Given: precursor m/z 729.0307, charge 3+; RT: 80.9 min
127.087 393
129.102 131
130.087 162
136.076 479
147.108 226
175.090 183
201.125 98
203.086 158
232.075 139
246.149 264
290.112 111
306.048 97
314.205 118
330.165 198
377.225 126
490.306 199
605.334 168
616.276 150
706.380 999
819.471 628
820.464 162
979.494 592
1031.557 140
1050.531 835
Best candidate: AMADQVLYSGVAC[+57.0215]ITDLMVK - strong, 90%
PTMs: carbamidomethylation on C13 | Share of listed intensity explained: 76% | From protein: Cell division protein FtsZ (ftsZ, Q57C84) | Organism: Brucella abortus | Precursor neutral mass: 2184.070 Da | Specificity: one end was not made by the enzyme | Stretches of unproven order: A1-M2, A3-V6, L7-V11, M18-K20
Labelled peaks: 129.102 y1-H2O | 130.087 y1-NH3 | 136.076 Y immonium | 175.090 a2 | 203.086 b2 | 232.075 AC[+57.0215] internal | 330.165 ITD internal | 377.225 y3 | 490.306 y4 | 605.334 y5 | 616.276 b6 | 706.380 y6 | 819.471 y7 | 979.494 y8 | 1050.531 y9

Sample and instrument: Origin (species): Brucella abortus. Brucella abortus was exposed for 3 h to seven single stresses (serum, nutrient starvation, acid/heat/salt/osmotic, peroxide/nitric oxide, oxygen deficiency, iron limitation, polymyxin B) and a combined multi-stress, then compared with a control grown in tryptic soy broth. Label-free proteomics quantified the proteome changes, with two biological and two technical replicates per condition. The sample: strain: 104-M; material: cells. The sample was digested using trypsin. MS used: Q Exactive.